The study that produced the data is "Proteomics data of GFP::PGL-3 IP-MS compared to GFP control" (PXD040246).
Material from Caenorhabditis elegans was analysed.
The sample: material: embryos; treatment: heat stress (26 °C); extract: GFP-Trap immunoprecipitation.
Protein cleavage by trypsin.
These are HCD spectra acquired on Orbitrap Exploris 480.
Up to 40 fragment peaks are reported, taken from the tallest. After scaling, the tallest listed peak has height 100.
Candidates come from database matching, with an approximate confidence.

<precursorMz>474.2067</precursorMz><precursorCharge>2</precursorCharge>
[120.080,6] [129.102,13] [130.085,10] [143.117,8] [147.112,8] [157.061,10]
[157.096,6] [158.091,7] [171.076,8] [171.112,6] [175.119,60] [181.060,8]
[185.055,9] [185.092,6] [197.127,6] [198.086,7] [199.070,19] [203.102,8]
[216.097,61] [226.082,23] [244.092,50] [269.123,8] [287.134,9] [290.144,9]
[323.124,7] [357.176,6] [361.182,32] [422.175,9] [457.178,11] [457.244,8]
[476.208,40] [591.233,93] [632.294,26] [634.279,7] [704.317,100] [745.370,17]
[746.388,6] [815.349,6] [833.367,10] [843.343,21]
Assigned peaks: 175.119 y1+ +R | 290.144 y2+ +D | 361.182 y3+ +A | 476.208 y4+ +D | 591.233 y5+ +D | 704.317 y6+ +L | 833.367 y7+ +E | 244.092 b2+ +NE | 357.176 b3+ +L | 158.091 y1-NH3+ | 815.349 y7-H2O+ | 226.082 b2-H2O+ | 216.097 a2+
Candidate: NELDDADR
Confidence in the match: confident
Error: -0.4 ppm
Cleavages seen: 7 of 7
Source protein: Splicing factor 3B subunit 3 (teg-4, O44985)
Residues: 277-284
Precursor neutral mass: 946.399 Da
Order not shown by the fragments: none